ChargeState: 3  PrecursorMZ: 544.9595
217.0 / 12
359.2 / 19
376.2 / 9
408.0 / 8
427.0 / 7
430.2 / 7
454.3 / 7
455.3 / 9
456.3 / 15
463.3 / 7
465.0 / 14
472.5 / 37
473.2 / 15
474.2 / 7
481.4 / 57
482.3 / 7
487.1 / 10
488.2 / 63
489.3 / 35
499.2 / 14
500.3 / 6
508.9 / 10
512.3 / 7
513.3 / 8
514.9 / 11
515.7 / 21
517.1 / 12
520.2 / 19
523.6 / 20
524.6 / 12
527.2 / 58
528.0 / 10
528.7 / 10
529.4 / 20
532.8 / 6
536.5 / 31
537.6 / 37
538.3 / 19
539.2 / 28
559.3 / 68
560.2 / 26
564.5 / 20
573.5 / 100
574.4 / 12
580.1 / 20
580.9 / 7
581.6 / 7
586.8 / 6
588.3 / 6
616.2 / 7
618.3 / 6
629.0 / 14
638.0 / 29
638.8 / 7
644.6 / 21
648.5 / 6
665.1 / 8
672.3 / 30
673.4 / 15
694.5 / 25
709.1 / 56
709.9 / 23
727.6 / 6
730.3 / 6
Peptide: SEEEEK(+229.16)LAELAR (0.99)
Monoisotopic mass: 1631.8569 Da
Precursor mass error: -0.2 ppm
Intensity explained: 49%
Bonds covered: 8 of 11
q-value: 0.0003
From protein: HAUS augmin-like complex subunit 7 (HAUS7, Q99871)
Residues: 209-220
Organism: Homo sapiens
Peak annotations: b(2) (217.0), y(3) (359.2), b(6)++ (481.4), y(4) (488.2), b(7)++ (537.6), p-H2O+++ (539.2), y(5) (559.3), y(5) iso1 (560.2), b(8)++ (573.5), y(8)++ (580.1), b(9)++ (638.0), y(9)++ (644.6), y(6) (672.3), y(6) iso1 (673.4), b(10)++ (694.5), y(10)++ (709.1)

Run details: This one is from Homo sapiens. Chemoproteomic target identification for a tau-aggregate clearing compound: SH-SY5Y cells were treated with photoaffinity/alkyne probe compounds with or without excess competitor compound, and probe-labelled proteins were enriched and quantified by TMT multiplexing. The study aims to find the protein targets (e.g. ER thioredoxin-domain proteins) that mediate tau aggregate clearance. Experimental condition: strain: SH-SY5Y; material: cell lysate; extract: streptavidin enrichment of probe-labelled proteins. Peptides were generated by digestion with trypsin. Peptides were fragmented with CID and the spectra were recorded on Orbitrap Fusion Lumos. MS2 resolution: low (0.5 m/z tolerance).